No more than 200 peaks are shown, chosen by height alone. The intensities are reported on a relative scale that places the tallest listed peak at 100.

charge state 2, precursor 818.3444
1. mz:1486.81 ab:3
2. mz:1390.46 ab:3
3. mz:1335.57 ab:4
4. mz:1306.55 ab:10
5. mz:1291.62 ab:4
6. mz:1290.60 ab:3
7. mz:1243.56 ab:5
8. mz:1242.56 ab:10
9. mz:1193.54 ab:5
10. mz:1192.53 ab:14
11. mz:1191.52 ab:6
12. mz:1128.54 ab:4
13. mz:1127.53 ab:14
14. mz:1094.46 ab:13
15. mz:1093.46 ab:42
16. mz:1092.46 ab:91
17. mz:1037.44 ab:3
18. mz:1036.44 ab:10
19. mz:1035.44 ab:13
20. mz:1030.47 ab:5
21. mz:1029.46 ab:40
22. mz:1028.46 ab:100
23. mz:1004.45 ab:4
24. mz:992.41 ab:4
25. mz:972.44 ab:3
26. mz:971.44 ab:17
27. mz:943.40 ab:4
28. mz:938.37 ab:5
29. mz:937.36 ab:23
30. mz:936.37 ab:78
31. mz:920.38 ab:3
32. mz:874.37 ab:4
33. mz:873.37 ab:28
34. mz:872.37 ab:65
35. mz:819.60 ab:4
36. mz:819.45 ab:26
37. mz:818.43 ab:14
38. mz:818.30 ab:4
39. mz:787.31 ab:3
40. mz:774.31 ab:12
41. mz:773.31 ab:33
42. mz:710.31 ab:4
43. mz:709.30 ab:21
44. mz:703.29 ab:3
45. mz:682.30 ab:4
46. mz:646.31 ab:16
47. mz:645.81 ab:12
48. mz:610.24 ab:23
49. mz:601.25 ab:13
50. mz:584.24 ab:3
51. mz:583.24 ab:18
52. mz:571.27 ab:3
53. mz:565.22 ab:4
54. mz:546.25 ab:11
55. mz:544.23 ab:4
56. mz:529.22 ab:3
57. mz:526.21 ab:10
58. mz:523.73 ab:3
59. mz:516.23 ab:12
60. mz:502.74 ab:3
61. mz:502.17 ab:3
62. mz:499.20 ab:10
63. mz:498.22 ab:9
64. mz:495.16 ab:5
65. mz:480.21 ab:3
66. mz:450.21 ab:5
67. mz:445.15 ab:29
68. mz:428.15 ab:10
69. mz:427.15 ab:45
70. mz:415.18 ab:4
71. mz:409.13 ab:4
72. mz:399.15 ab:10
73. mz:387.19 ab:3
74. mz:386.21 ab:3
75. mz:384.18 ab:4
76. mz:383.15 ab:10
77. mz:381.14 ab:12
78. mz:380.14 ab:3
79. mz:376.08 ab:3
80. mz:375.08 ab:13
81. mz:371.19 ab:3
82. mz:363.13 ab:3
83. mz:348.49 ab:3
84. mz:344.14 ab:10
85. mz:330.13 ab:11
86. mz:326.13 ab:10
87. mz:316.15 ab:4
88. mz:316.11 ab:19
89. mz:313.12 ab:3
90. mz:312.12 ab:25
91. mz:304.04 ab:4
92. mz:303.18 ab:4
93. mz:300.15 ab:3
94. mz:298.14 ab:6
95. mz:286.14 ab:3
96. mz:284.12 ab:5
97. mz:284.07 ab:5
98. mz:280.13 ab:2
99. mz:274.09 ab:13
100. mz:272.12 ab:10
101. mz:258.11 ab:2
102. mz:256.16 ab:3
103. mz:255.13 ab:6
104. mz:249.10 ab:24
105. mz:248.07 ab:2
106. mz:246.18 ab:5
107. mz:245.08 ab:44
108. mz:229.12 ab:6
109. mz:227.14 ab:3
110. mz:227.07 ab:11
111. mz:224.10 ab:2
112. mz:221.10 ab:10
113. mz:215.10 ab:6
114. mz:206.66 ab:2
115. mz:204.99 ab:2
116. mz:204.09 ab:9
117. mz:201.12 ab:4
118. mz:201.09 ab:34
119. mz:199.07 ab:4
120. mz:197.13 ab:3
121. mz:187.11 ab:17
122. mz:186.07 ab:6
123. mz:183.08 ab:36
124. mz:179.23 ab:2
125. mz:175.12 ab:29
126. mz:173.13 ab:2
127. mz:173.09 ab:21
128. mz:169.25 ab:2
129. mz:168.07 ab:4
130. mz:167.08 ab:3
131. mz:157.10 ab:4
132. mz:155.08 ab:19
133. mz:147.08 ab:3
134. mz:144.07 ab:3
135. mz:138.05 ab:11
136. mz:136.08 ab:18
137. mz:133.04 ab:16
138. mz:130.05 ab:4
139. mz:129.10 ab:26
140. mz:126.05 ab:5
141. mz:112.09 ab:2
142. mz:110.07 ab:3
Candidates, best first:
1) EAEDVGVYYC(+57.02)M(+15.99)QR [secure, 99%]
PTMs: carbamidomethylation on C10 and oxidation on M11 | Formula: C68H102N18O25S2 | Precursor mass error: +2.3 ppm | Matched intensity: 72% | Backbone bonds with an ion: 11 of 12 | Precursor neutral mass: 1634.674 Da
Peak identities:
| m/z | ion |
|---|---|
| 112.09 | imm R-NH3 |
| 129.10 | VG-CO internal |
| 133.04 | imm C(cam) |
| 136.08 | imm Y |
| 157.10 | VG internal |
| 173.09 | a2+ |
| 175.12 | y1+ |
| 183.08 | b2-H2O+ |
| 187.11 | DV-CO internal |
| 201.09 | b2+ |
| 215.10 | DV internal |
| 227.07 | ED-H2O internal |
| 245.08 | ED internal |
| 256.16 | VGV internal |
| 272.12 | DVG internal |
| 303.18 | y2+ |
| 312.12 | b3-H2O+ |
| 313.12 | b3-H2O+ M+1 |
| 316.11 | AED internal |
| 326.13 | EDV-H2O internal |
| 330.13 | b3+ |
| 344.14 | EDV internal |
| 371.19 | DVGV internal |
| 386.21 | y3-CH4SO+ |
| 415.18 | AEDV internal |
| 427.15 | b4-H2O+ |
| 428.15 | b4-H2O+ M+1 |
| 445.15 | b4+ |
| 450.21 | y3+ |
| 516.23 | a5+ |
| 526.21 | b5-H2O+ |
| 544.23 | b5+ |
| 546.25 | y4-CH4SO+ |
| 583.24 | b6-H2O+ |
| 584.24 | b6-H2O+ M+1 |
| 601.25 | b6+ |
| 610.24 | y4+ |
| 682.30 | b7-H2O+ |
| 709.30 | y11-H2O++ |
| 773.31 | y5+ |
| 774.31 | y5+ M+1 |
| 872.37 | y6-CH4SO+ |
| 873.37 | y6-CH4SO+ M+1 |
| 936.37 | y6+ |
| 937.36 | y6+ M+1 |
| 938.37 | y6+ M+2 |
| 971.44 | y7-CH4SO+ |
| 972.44 | y7-CH4SO+ M+1 |
| 1028.46 | y8-CH4SO+ |
| 1029.46 | y8-CH4SO+ M+1 |
| 1030.47 | y8-CH4SO+ M+2 |
| 1035.44 | y7+ |
| 1036.44 | y7+ M+1 |
| 1037.44 | y7+ M+2 |
| 1092.46 | y8+ |
| 1093.46 | y8+ M+1 |
| 1094.46 | y8+ M+2 |
| 1127.53 | y9-CH4SO+ |
| 1191.52 | y9+ |
| 1306.55 | y10+ |

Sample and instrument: The sample is from Homo sapiens. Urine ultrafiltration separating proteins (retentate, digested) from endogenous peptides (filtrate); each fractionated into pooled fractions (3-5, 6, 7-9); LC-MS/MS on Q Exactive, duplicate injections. Fragmentation mode: HCD.